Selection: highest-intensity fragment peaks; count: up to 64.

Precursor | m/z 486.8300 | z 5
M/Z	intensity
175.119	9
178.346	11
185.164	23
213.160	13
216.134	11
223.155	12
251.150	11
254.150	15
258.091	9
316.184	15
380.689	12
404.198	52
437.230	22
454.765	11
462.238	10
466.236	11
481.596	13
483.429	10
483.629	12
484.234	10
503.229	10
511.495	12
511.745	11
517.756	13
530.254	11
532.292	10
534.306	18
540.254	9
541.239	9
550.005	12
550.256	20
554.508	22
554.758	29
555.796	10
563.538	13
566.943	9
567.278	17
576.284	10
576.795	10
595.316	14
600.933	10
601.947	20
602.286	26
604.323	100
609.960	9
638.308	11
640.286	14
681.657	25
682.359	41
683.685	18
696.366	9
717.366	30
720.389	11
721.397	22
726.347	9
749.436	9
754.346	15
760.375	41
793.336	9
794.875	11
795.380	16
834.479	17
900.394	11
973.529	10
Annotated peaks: 404.198 y3, 532.292 y4, 316.184 y5²⁺, 462.238 y7²⁺, 576.284 y9²⁺, 566.943 y13³⁺, 609.960 y14³⁺, 681.657 y16³⁺, 216.134 b2, 640.286 b11²⁺, 754.346 b13²⁺, 503.229 b13³⁺, 900.394 b15²⁺, 517.756 y8-H2O²⁺, 567.278 y9-H2O²⁺, 483.429 parent-NH3⁵⁺, 483.629 parent-NH3⁵⁺ M+1
Potential peptides:
* SKGDSQEHIC(cam)HVEYEVKPC(cam)K, highly likely, 90%
PTMs: carbamidomethylation on C10 and carbamidomethylation on C19
Elemental formula: C102H160N30O35S2
Calculated monoisotopic mass: 2429.1104 Da
Bonds covered: 9 of 19

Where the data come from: Source species: Arabidopsis thaliana. Experimental condition: material: whole seedlings; time: 11 days old. Peptides were generated by digestion with trypsin. Peptides were fragmented with HCD and the spectra were recorded on Orbitrap Fusion Lumos.